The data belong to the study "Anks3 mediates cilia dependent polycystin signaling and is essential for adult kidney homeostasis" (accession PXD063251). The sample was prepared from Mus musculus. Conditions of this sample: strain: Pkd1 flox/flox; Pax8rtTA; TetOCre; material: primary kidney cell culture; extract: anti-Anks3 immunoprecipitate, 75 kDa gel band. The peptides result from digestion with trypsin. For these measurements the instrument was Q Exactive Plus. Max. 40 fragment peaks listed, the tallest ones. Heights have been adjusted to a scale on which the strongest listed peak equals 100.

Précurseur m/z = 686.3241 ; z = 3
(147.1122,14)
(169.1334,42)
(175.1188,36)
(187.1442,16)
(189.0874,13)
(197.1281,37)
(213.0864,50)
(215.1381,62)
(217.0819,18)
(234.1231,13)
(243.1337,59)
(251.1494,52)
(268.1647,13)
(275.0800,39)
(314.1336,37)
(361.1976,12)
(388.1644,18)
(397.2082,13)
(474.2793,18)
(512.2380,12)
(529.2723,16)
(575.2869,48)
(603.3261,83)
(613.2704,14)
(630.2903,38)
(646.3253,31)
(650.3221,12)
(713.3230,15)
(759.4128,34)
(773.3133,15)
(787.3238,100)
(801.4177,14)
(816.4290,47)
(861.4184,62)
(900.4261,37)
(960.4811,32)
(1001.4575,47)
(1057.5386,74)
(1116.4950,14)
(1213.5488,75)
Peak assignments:
147.1122: y1
397.2082: y3
512.2380: y4
787.3238: y6
900.4261: y7
1001.4575: y8
1116.4950: y9
1213.5488: y10
243.1337: b2
630.2903: b5
613.2704: b5-NH3
215.1381: a2
314.1336: int. TPD
388.1644: int. IC(+57.02)N
Top candidate: LEIC(+57.02)NLTPDTLTC(+71.04)DSYK
Certainty: more likely than not, 75%
Alternatives: none found
Observed mass: 2055.950 Da